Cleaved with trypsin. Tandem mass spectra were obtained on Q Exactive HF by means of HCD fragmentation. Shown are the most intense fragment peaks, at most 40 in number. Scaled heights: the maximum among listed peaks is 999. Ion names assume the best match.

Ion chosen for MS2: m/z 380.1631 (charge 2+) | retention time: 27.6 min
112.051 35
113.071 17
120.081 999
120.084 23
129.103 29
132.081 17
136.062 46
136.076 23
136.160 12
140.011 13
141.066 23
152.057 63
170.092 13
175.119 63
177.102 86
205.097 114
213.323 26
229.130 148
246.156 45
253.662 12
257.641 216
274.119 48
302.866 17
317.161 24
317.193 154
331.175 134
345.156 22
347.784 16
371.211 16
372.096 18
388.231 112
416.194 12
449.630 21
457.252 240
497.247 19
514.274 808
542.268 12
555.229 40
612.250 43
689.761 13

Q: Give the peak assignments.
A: 175.119 -> y1 | 246.156 -> y2 | 317.193 -> y3 | 388.231 -> y4 | 555.229 -> y5 | 612.250 -> y6 | 205.097 -> b2 | 372.096 -> b3 | 229.130 -> y2-17 | 457.252 -> y5-98 | 514.274 -> y6-98 | 257.641 -> y6-98(2+) | 274.119 -> b3-98 | 345.156 -> b4-98 | 416.194 -> b5-98 | 177.102 -> a2 | 331.175 -> parent-98(2+) | 120.081 -> Imm-F

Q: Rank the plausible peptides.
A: FGS[+79.9663]AAAR
Conf.: 99%

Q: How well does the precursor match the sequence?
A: Against the calculated m/z of 380.1629, the error is +0.5 ppm.

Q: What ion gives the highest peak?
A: m/z: 120.081 | Ion: Imm-F | Description: the immonium ion of phenylalanine

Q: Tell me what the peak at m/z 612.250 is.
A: m/z 612.250 = y6; the last 6 residues (GSAAAR), charge 1+.